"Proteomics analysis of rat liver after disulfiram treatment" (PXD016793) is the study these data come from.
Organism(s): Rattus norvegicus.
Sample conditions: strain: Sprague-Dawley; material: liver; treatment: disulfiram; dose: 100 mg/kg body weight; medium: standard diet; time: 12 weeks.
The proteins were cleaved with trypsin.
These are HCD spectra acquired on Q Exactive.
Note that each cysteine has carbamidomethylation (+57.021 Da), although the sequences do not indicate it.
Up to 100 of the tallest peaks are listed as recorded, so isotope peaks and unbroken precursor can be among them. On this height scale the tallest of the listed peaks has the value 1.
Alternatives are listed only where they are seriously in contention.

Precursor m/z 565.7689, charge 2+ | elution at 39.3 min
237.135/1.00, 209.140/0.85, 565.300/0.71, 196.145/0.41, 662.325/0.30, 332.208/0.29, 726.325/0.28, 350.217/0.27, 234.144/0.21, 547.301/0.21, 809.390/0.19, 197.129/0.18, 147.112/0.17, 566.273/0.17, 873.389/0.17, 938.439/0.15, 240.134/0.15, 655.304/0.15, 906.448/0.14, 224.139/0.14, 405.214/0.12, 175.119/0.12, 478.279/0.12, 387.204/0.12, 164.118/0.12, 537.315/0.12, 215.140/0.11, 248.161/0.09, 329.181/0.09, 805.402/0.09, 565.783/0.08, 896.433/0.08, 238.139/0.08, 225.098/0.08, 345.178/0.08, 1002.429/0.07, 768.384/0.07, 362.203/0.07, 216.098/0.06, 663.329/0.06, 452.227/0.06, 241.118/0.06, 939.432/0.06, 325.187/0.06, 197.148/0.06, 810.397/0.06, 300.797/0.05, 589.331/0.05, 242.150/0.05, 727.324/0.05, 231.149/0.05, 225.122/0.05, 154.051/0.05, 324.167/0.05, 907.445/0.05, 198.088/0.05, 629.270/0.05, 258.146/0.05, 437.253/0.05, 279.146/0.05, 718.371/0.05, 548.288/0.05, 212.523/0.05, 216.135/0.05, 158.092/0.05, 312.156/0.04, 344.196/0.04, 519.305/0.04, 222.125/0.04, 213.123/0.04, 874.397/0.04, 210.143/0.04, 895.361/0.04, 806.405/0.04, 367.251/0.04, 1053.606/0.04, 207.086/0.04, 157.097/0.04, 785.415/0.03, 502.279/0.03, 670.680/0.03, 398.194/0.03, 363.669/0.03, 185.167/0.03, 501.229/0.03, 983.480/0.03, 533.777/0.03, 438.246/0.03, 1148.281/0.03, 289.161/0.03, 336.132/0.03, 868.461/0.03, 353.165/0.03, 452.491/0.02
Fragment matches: y1+ +R = 175.119, y5+ = 629.270, y6+ +P = 726.325, y6++ = 363.669, y7+ +F = 873.389, y8+ +E = 1002.429, b2+ +KE = 258.146, b3+ +F = 405.214, y1-NH3+ = 158.092, y6-CH4SO+ = 662.325, y7-CH4SO+ = 809.390, y8-CH4SO+ = 938.439, b2-H2O+ = 240.134, b2-NH3+ = 241.118, b3-H2O+ = 387.204, y6-CH4SO+ 13C = 663.329, y6+ 13C = 727.324, y7-CH4SO+ 13C = 810.397, y7+ 13C = 874.397
Peptide call: KEFPM[Oxidation]YSGR [fairly high, 90%]
Elemental formula: C50H75N13O15S | Error: +0.5 ppm | Share of listed intensity explained: 21% | From protein: All-trans-retinol 13,14-reductase (Retsat, Q8VHE9) | Protein positions: 164-172 | Organism: Rattus norvegicus | Measured neutral mass: 1129.523 Da